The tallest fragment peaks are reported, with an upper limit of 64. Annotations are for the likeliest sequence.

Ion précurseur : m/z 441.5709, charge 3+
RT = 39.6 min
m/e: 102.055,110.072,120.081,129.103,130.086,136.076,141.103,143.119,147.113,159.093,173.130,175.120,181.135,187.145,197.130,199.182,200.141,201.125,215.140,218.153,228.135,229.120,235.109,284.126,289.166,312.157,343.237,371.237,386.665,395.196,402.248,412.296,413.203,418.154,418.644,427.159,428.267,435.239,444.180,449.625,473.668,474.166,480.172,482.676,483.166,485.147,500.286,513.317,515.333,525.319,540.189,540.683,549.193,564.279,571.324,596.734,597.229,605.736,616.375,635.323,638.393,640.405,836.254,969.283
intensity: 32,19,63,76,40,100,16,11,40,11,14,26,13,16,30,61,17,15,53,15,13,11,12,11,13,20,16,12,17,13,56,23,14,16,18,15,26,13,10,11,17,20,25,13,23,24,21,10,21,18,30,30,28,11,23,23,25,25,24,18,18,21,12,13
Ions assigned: 175.120 is y1 | 435.239 is y3 | 564.279 is y4 | 635.323 is y5 | 428.267 is b3 | 525.319 is b4 | 500.286 is y4-CH4SO | 571.324 is y5-CH4SO | 102.055 is Imm-E | 136.076 is Imm-Y | 159.093 is Imm-W
Peptide call: KWIPYAELM(ox)R (90%)
Mods: oxidation on M9
Monoisotopic mass: 1321.6853 Da
Bonds covered: 6 of 9
Organism: Saccharomyces cerevisiae
Observed mass: 1321.691 Da
Apparently also in the isolation window: KGILPEATIINR (3+, m/z 442.27): 402.248 is y3 | 412.296 is b4 | 515.333 is y4 | 616.375 is y5 | 638.393 is b6

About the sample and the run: Derived from Saccharomyces cerevisiae. The study screens AMPylated (and phosphorylated) proteins in yeast mitochondria from wild-type cells and cells lacking the SelO-family AMPylase Fmp40. Percoll-purified mitochondria from both strains were analysed label-free, alongside Trx3-myc pull-downs from both backgrounds. A role for Atp16 serine 29 modification in ATP synthase coupling was then tested with point mutants. Sample conditions: material: mitochondria; genotype: wild type; method: Orbitrap Exploris 480, DDA positive mode. The protease here was trypsin. Fragmentation type: HCD.